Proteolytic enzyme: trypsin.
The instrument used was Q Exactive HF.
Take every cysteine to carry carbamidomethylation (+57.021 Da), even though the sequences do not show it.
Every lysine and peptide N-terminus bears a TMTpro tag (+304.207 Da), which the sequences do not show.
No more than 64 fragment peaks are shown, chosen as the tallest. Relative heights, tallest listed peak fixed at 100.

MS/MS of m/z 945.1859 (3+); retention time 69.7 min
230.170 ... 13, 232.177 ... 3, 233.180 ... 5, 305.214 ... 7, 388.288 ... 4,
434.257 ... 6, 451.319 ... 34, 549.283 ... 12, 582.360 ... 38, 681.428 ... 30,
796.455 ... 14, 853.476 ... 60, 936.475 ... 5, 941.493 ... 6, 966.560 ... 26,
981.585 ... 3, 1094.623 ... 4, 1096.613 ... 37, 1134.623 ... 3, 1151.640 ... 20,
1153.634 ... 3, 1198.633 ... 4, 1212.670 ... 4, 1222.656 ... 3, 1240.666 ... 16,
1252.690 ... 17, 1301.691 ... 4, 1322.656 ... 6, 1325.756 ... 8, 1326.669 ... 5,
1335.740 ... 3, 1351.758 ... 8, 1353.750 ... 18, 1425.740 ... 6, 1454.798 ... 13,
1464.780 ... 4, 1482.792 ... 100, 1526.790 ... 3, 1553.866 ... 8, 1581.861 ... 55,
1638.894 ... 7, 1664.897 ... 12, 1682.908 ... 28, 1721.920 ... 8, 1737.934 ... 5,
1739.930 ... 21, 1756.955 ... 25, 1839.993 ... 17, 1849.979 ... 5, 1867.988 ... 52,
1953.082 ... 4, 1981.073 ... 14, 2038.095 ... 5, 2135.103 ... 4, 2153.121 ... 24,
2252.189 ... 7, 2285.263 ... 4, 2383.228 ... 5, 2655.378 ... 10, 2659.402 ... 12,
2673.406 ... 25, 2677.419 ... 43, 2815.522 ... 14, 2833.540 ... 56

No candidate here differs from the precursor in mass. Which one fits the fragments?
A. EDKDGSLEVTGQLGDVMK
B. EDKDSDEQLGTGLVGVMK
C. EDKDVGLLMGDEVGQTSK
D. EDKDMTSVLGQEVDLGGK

It is A, EDKDGSLEVTGQLGDVMK.

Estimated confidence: very strong
Assignments:
  305.21 intact tag
  434.26 b1+
  451.32 y1+
  549.28 b2+
  582.36 y2+
  681.43 y3+
  796.46 y4+
  853.48 y5+
  966.56 y6+
  981.59 b3+
  1094.62 y7+
  1096.61 b4+
  1134.62 y8-NH3+
  1151.64 y8+
  1153.63 b5+
  1212.67 a6+
  1222.66 b6-H2O+
  1240.67 b6+
  1252.69 y9+
  1325.76 a7+
  1335.74 b7-H2O+
  1351.76 y10+
  1353.75 b7+
  1454.80 a8+
  1464.78 b8-H2O+
  1482.79 b8+
  1553.87 a9+
  1581.86 b9+
  1664.90 b10-H2O+
  1682.91 b10+
  1721.92 b11-H2O+
  1737.93 y14+
  1739.93 b11+
  1839.99 a12+
  1849.98 b12-H2O+
  1867.99 b12+
  1953.08 a13+
  1981.07 b13+
  2038.10 b14+
  2135.10 b15-H2O+
  2153.12 b15+
  2252.19 b16+
  2285.26 y16+
  2383.23 b17+
  2833.54 p+